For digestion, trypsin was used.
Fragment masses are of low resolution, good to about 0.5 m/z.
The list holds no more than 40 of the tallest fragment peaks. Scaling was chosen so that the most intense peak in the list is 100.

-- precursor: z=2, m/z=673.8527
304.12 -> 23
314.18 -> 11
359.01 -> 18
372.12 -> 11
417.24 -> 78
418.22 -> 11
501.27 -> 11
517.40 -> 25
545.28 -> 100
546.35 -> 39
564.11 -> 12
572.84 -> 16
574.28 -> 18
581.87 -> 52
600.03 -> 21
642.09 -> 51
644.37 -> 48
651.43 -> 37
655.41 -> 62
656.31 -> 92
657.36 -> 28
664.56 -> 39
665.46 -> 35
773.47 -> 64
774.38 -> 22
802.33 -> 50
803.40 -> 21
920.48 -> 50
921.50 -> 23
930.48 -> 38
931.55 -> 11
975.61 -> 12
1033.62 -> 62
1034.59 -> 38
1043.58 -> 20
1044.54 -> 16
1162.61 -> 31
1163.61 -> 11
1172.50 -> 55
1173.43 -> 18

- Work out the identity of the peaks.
  y2 +ER = 304.12, y3 +L = 417.24, y4 +Q = 545.28, y5 +V = 644.37, y6 +E = 773.47, y7 +M(+15.99) = 920.48, y8 +L = 1033.62, y8(2+) = 517.40, y9 +E = 1162.61, y9(2+) = 581.87, b3 +ALE = 314.18, b5 +LM(+15.99) = 574.28, b7 +EV = 802.33, b8 +Q = 930.48, b9 +L = 1043.58, b10 +E = 1172.50, y9-H2O(2+) = 572.84, precursor-H2O(2+) = 664.56, y3 M+1 = 418.22, y4 M+1 = 546.35, y6 M+1 = 774.38, b7 M+1 = 803.40, y7 M+1 = 921.50, b8 M+1 = 931.55, y8 M+1 = 1034.59, b9 M+1 = 1044.54, y9 M+1 = 1163.61, b10 M+1 = 1173.43

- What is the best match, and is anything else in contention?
  1) ALELM(+15.99)EVQLER: firm, 99%

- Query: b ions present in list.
  b3, b5, b7, b8, b9 and b10.